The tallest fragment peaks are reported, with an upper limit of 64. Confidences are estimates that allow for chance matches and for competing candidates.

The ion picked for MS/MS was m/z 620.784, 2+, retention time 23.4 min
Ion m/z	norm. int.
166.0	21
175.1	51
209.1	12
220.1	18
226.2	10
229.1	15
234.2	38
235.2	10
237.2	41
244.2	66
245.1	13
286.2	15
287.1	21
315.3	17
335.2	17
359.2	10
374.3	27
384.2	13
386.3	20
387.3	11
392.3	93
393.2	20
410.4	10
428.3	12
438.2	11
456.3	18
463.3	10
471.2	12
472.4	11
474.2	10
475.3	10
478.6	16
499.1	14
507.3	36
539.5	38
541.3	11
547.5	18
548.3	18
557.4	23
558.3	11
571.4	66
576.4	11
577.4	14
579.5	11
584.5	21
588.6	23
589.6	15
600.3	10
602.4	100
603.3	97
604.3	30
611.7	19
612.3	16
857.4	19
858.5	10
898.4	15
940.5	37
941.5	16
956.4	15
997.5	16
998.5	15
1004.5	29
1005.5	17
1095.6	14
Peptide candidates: {"VHM[+15.9949]SEYYAPK": "99%"}
Modifications: oxidation on M3; Chemical formula: C56H81N13O17S; Monoisotopic mass: 1239.5594 Da; Explained intensity: 24%; Observed mass: 1239.553 Da; Residues the ladder does not order: P9-K10
Identified fragments: a2 209.1 | y2-H2O 226.2 | b2 237.2 | y2 244.2 | y3 315.3 | b3 384.2 | b4 471.2 | y9²⁺ 571.4 | b5 600.3 | p-H2O²⁺ 611.7 | y7 857.4 | y7 M+1 858.5 | b8 997.5 | y8 1004.5 | y8 M+1 1005.5

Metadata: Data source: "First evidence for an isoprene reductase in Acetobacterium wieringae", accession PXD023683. Sample details: organism: enrichment culture (Acetobacterium wieringae and Comamonas sp.); material: cells; medium: H2/bicarbonate minimal medium; treatment: no isoprene; time: 10 days. Digestion: trypsin. Tandem mass spectra were obtained on Orbitrap Fusion Lumos by means of HCD fragmentation. Fragment m/z values are accurate only to about 0.5.